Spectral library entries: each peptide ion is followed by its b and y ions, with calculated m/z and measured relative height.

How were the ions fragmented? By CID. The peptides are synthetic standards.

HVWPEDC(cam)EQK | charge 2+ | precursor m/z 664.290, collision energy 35
• 237.1346 [230] (b2)
• 275.1714 [20] (y2)
• 404.2140 [20] (y3)
• 423.2139 [190] (b3)
• 453.1871 [20] (y7 2+)
• 527.2084 [10] (b8 2+)
• 546.2267 [30] (y8 2+)
• 564.2446 [140] (y4)
• 591.2377 [10] (b9 2+)
• 595.7610 [20] (y9 2+)
• 649.3093 [30] (b5)
• 679.2715 [40] (y5)
• 764.3362 [100] (b6)
• 808.3141 [20] (y6)
• 905.3669 [639] (y7)
• 1053.4094 [80] (b8)
• 1091.4463 [999] (y8)
• 1181.4680 [60] (b9)
• 1190.5146 [70] (y9)

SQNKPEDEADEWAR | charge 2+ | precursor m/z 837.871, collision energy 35
• 330.1408 [20] (b3)
• 432.2354 [40] (y3)
• 458.2358 [30] (b4)
• 464.7040 [10] (b8 2+)
• 555.2885 [50] (b5)
• 561.2780 [140] (y4)
• 609.2571 [360] (y10 2+)
• 673.3046 [80] (y11 2+)
• 676.3049 [30] (y5)
• 684.3311 [30] (b6)
• 715.2969 [50] (b12 2+)
• 730.3260 [110] (y12 2+)
• 747.3420 [60] (y6)
• 799.3581 [120] (b7)
• 876.3846 [210] (y7)
• 928.4007 [30] (b8)
• 991.4116 [70] (y8)
• 1114.4647 [110] (b10)
• 1120.4541 [30] (y9)
• 1217.5070 [999] (y10)
• 1243.5073 [30] (b11)
• 1345.6019 [30] (y11)
• 1459.6448 [30] (y12)
• 1500.6238 [20] (b13)

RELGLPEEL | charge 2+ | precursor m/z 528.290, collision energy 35
• 261.1445 [20] (y2)
• 399.2350 [20] (b3)
• 462.7429 [300] (b8 2+)
• 487.2399 [899] (y4)
• 569.3406 [999] (b5)
• 657.3454 [20] (y6)
• 795.4359 [70] (b7)
• 924.4785 [90] (b8)

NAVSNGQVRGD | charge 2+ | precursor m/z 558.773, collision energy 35
• 186.0873 [80] (b2)
• 191.0663 [10] (y2)
• 285.1557 [430] (b3)
• 347.1674 [310] (y3)
• 372.1878 [50] (b4)
• 373.1830 [10] (y7 2+)
• 446.2358 [160] (y4)
• 463.7438 [170] (b9 2+)
• 466.2332 [210] (y9 2+)
• 486.2307 [30] (b5)
• 492.2545 [110] (b10 2+)
• 501.7518 [70] (y10 2+)
• 543.2521 [20] (b6)
• 574.2944 [40] (y5)
• 631.3158 [140] (y6)
• 671.3107 [20] (b7)
• 745.3588 [150] (y7)
• 770.3792 [80] (b8)
• 832.3907 [999] (y8)
• 926.4802 [20] (b9)
• 931.4592 [260] (y9)

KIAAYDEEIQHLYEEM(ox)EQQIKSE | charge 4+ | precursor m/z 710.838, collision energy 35
• 235.0925 [120] (y2)
• 242.1863 [30] (b2)
• 302.6687 [10] (y5 2+)
• 363.1874 [350] (y3)
• 366.6980 [20] (y6 2+)
• 384.2605 [10] (b4)
• 431.2193 [20] (y7 2+)
• 471.2454 [20] (b12 3+)
• 476.2715 [200] (y4)
• 504.7370 [40] (y8 2+)
• 517.2637 [40] (b9 2+)
• 525.5999 [20] (b13 3+)
• 547.3239 [20] (b5)
• 560.5909 [20] (y13 3+)
• 568.6140 [20] (b14 3+)
• 569.2582 [50] (y9 2+)
• 581.2930 [20] (b10 2+)
• 603.2771 [20] (y14 3+)
• 604.3301 [210] (y5)
• 611.6282 [30] (b15 3+)
• 633.7795 [30] (y10 2+)
• 640.9718 [40] (y15 3+)
• 649.8224 [50] (b11 2+)
• 660.6400 [150] (b16 3+)
• 662.3508 [120] (b6)
• 683.9860 [30] (y16 3+)
• 715.3112 [30] (y11 2+)
• 732.3887 [70] (y6)
• 746.3404 [120] (b18 3+)
• 765.3425 [40] (y18 3+)
• 771.8533 [30] (y12 2+)
• 787.8961 [460] (b13 2+)
• 789.0266 [360] (b19 3+)
• 791.3934 [50] (b7)
• 819.6969 [20] (y19 3+)
• 826.7213 [999] (b20 3+)
• 840.3827 [20] (y13 2+)
• 843.3760 [110] (y20 3+)
• 852.4174 [240] (b14 2+)
• 861.4312 [90] (y7)
• 867.0550 [20] (y21 3+)
• 869.4196 [709] (b21 3+)
• 898.4303 [509] (b22 3+)
• 904.4120 [80] (y14 2+)
• 916.9387 [460] (b15 2+)
• 920.4360 [50] (b8)
• 960.9540 [20] (y15 2+)
• 990.4564 [350] (b16 2+)
• 1008.4666 [20] (y8)
• 1033.5200 [20] (b9)
• 1054.9777 [190] (b17 2+)
• 1119.0070 [140] (b18 2+)
• 1161.5786 [10] (b10)
• 1183.0363 [340] (b19 2+)
• 1239.5782 [559] (b20 2+)

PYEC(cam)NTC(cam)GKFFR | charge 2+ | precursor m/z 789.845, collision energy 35
• 261.1234 [240] (b2)
• 322.1874 [160] (y2)
• 390.1660 [280] (b3)
• 407.7051 [120] (y6 2+)
• 458.2289 [280] (y7 2+)
• 469.2558 [639] (y3)
• 515.2504 [120] (y8 2+)
• 550.1966 [200] (b4)
• 555.7208 [120] (b9 2+)
• 595.2657 [480] (y9 2+)
• 597.3508 [200] (y4)
• 629.2550 [120] (b10 2+)
• 654.3722 [559] (y5)
• 659.7870 [959] (y10 2+)
• 664.2396 [200] (b5)
• 702.7892 [120] (b11 2+)
• 741.3187 [799] (y11 2+)
• 765.2872 [240] (b6)
• 814.4028 [599] (y6)
• 915.4506 [679] (y7)
• 925.3179 [80] (b7)
• 1029.4934 [519] (y8)
• 1110.4343 [360] (b9)
• 1189.5242 [999] (y9)
• 1257.5027 [80] (b10)
• 1318.5667 [559] (y10)
• 1404.5712 [400] (b11)
• 1481.6300 [120] (y11)